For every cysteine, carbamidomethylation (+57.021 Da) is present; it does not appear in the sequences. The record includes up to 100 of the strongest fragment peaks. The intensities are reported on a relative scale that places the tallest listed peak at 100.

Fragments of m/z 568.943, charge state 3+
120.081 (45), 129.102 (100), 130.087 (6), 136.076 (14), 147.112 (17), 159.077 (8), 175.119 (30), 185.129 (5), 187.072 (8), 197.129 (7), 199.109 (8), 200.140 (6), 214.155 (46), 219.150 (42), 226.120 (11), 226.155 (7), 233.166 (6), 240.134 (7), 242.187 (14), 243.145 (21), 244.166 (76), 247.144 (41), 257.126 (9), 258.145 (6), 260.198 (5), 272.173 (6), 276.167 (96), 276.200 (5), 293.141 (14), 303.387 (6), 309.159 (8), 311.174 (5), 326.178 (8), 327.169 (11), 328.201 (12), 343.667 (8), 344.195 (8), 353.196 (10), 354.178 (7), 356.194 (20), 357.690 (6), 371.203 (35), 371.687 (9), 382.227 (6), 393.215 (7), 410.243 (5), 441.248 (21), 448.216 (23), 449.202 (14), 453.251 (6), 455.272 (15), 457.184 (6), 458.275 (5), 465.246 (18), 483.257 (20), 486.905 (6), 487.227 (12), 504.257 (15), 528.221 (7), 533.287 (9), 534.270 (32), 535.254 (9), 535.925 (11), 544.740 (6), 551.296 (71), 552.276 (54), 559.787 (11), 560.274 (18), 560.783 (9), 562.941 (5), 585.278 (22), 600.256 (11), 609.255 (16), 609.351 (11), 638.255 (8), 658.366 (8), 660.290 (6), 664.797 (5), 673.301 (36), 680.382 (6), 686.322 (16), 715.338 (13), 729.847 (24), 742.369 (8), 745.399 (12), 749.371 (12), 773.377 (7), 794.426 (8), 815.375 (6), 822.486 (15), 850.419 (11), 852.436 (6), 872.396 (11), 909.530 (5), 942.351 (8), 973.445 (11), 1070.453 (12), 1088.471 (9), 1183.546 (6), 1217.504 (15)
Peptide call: VFLKEDTGETHGDTR [very high]
PTMs: none | Matched intensity: 39% | Bonds covered: 13 of 14 | Source protein: Serum response factor-binding protein 1 (SRFBP1, Q8NEF9) | Protein's organism: Homo sapiens | Order not shown by the fragments: G12-D13
Annotation: {"y1": 175.119, "y2": 276.167, "y4": 448.216, "y5": 585.278, "y5++": 293.141, "y6": 686.322, "y6++": 343.667, "y7": 815.375, "y8": 872.396, "y9": 973.445, "y9++": 487.227, "y10": 1088.471, "y10++": 544.740, "y11": 1217.504, "y11++": 609.255, "y12++": 673.301, "y13++": 729.847, "y13+++": 486.905, "y14+++": 535.925, "b2": 247.144, "b10++": 560.783, "b13++": 715.338, "y10-H2O": 1070.453, "y11-H2O++": 600.256, "y12-NH3++": 664.797, "b6-H2O++": 357.690, "b10-NH3++": 552.276, "a2": 219.150, "precursor-H2O+++": 562.941, "imm F": 120.081}

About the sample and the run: The biological source of the sample is Homo sapiens. Experimental condition: material: cells; extract: anti-Flag immunoprecipitation. Proteolysis: trypsin. Acquired on Q Exactive HF with HCD.